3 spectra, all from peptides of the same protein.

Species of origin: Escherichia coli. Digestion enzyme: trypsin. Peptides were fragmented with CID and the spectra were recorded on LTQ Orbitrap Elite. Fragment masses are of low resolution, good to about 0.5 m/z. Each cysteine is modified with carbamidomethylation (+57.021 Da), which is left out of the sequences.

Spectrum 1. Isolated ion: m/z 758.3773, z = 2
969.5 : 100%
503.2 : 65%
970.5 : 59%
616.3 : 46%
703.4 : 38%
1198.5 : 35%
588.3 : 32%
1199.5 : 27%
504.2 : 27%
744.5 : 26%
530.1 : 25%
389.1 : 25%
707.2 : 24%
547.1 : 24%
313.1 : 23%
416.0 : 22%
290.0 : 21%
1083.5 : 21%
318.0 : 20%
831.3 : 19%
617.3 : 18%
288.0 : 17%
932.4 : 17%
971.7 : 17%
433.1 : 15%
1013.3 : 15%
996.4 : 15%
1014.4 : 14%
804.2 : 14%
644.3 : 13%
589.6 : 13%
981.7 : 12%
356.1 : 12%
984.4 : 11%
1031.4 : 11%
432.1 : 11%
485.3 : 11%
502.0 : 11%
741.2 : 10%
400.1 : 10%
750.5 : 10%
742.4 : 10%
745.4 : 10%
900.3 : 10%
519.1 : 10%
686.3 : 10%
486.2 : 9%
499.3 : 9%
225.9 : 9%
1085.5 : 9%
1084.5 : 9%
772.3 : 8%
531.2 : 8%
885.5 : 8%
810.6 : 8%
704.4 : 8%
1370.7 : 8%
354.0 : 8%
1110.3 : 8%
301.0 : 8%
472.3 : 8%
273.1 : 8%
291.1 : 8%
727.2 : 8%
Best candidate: WMDNPQQLNTLR - firm
Labelled peaks: 288.0 [y2] | 290.0 [a2] | 301.0 [b2-17] | 318.0 [b2] | 389.1 [y3] | 433.1 [b3] | 485.3 [y8^2 or y4-18] | 503.2 [y4] | 504.2 [y4 iso1] | 519.1 [a4] | 530.1 [b4-17] | 531.2 [b4-17 iso1] | 547.1 [b4] | 616.3 [y5] | 617.3 [y5 iso1] | 644.3 [b5] | 727.2 [y6-17] | 744.5 [y6] | 745.4 [y6 iso1] | 772.3 [b6] | 900.3 [b7] | 969.5 [y8] | 970.5 [y8 iso1] | 1013.3 [b8] | 1083.5 [y9] | 1084.5 [y9 iso1] | 1110.3 [b9-17] | 1198.5 [y10] | 1199.5 [y10 iso1]

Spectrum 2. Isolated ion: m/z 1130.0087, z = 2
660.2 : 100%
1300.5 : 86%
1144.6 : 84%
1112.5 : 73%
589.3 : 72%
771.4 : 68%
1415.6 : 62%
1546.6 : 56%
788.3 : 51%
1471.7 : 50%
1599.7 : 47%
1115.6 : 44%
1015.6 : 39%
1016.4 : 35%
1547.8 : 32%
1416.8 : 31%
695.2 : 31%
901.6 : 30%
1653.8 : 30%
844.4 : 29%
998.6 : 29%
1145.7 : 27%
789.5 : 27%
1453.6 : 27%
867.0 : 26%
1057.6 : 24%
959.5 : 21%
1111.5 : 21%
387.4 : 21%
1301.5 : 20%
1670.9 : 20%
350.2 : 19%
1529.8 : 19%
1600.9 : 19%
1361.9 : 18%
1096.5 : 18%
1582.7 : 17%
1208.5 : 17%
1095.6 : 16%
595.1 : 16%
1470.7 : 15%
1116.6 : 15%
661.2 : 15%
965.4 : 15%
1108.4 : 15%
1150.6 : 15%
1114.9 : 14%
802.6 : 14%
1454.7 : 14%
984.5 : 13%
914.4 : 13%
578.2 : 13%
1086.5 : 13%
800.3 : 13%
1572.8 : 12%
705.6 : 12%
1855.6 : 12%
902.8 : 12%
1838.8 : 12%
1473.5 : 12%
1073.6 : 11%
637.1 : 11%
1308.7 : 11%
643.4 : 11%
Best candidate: EYAYWMDGVENLQAGQQEK - firm
Labelled peaks: 589.3 [y5] | 643.4 [y6-17] | 660.2 [y6] | 661.2 [y6 iso1] | 695.2 [b5-18] | 771.4 [y7-17] | 788.3 [y7] | 789.5 [y7 iso1] | 844.4 [b6] | 867.0 [y15^2] | 901.6 [y8] | 959.5 [b7] | 998.6 [y9-17 or b8-18] | 1015.6 [y9] | 1115.6 [b9] | 1116.6 [b9 iso1] | 1144.6 [y10] | 1145.7 [y10 iso1] | 1300.5 [y12] | 1301.5 [y12 iso1] | 1415.6 [y13] | 1416.8 [y13 iso1] | 1453.6 [b12-18] | 1454.7 [b12-18 iso1] | 1471.7 [b12] | 1529.8 [y14-17] | 1546.6 [y14] | 1547.8 [y14 iso1] | 1582.7 [b13-17] | 1599.7 [b13] | 1670.9 [b14] | 1838.8 [b16-17] | 1855.6 [b16]

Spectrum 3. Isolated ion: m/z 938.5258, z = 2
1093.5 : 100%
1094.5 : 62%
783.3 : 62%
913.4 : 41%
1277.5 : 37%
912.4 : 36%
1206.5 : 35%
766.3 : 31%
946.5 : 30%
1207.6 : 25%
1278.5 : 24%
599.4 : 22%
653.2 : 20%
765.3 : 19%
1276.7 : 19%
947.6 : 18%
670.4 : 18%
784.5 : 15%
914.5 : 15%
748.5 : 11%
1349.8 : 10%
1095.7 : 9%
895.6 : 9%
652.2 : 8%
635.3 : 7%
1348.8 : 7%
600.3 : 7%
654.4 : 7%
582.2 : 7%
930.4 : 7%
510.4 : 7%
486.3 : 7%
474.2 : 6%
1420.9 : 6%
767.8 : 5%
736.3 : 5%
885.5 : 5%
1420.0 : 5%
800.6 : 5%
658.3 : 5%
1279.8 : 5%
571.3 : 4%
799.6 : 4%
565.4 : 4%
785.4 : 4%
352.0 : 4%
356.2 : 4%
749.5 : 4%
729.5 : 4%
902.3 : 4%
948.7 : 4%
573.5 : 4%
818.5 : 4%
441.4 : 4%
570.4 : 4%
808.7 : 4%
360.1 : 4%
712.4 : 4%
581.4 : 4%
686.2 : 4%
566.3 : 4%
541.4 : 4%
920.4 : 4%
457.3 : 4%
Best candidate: NQLTAAALFPLYVNAAAK - firm
Labelled peaks: 356.2 [b3] | 360.1 [y4] | 474.2 [y5] | 571.3 [a6] | 582.2 [b6-17] | 599.4 [b6] | 600.3 [b6 iso1] | 652.2 [b7-18] | 653.2 [b7-17] | 654.4 [b7-17 iso1] | 670.4 [b7] | 736.3 [y7] | 765.3 [b8-18] | 766.3 [b8-17] | 783.3 [b8] | 912.4 [b9-18] | 913.4 [b9-17] | 914.5 [b9-17 iso1] | 930.4 [b9] | 946.5 [y9] | 947.6 [y9 iso1] | 1093.5 [y10] | 1094.5 [y10 iso1] | 1206.5 [y11] | 1207.6 [y11 iso1] | 1277.5 [y12] | 1278.5 [y12 iso1] | 1348.8 [y13]

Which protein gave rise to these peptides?
Putative periplasmic trehalase (treA, Q8XDH7).

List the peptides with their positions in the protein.
EYAYWMDGVENLQAGQQEK (233-251), WMDNPQQLNTLR (313-324), NQLTAAALFPLYVNAAAK (395-412).

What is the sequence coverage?
The sequence coverage is 49 of 561 residues, equal to 9%.